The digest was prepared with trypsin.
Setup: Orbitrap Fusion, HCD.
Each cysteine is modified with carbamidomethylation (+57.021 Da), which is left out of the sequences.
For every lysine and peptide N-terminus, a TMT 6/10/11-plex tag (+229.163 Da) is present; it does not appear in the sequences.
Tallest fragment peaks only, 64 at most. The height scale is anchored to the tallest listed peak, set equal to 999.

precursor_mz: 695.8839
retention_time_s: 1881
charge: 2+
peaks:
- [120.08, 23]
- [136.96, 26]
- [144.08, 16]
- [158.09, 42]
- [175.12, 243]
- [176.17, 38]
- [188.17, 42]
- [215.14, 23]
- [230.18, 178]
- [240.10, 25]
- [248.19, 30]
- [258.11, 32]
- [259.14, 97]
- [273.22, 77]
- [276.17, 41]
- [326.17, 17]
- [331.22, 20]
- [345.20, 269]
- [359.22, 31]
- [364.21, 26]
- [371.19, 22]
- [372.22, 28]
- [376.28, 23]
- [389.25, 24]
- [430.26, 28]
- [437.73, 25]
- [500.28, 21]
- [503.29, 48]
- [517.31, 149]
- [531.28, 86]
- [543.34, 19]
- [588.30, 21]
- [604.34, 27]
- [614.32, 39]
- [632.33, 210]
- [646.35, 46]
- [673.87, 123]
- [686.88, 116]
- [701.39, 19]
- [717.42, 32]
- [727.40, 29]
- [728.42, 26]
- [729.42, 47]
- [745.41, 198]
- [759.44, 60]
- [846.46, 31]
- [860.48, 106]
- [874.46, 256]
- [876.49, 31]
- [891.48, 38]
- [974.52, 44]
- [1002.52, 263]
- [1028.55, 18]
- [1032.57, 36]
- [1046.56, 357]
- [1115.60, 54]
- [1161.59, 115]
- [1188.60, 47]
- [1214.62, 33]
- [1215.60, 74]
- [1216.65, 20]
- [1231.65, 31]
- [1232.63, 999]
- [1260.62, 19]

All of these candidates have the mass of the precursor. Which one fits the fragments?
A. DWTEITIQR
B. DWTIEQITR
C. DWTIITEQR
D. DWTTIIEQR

B
The matched b and y ions number 10 for A, 16 for B, 10 for C and 9 for D.

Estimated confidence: secure, 99%
Fragment matches:
- 175.12: y1
- 276.17: y2
- 389.25: y3
- 517.31: y4
- 646.35: y5
- 759.44: y6
- 860.48: y7
- 1046.56: y8
- 345.20: b1
- 531.28: b2
- 632.33: b3
- 745.41: b4
- 874.46: b5
- 1002.52: b6
- 1115.60: b7
- 1216.65: b8
- 158.09: y1-NH3
- 259.14: y2-NH3
- 372.22: y3-NH3
- 500.28: y4-NH3
- 1028.55: y8-H2O
- 614.32: b3-H2O
- 727.40: b4-H2O
- 503.29: a2
- 604.34: a3
- 717.42: a4
- 846.46: a5
- 974.52: a6
- 686.88: precursor-H2O 2+
- 215.14: internal TI
- 240.10: internal EQ-H2O
- 258.11: internal EQ
- 371.19: internal IEQ